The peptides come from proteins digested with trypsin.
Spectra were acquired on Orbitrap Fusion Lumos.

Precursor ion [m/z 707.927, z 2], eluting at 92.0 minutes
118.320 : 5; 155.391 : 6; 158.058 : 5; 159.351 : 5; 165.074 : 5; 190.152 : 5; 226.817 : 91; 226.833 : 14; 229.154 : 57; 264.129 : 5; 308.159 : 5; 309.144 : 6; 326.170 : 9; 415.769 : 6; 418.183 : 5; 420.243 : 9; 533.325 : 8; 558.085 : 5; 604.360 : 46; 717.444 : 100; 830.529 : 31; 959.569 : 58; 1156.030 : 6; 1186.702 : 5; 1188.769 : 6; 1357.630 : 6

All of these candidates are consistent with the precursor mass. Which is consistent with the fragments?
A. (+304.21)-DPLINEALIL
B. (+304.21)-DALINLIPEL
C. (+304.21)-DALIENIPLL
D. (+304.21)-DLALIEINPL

(+304.21)-DLALIEINPL, listed as D.

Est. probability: 99%
Marked peaks: 229.154 = y2 | 326.170 = y3-NH3 | 420.243 = b1 | 533.325 = b2 | 604.360 = b3 | 717.444 = b4 | 830.529 = b5 | 959.569 = b6 | 1186.702 = b8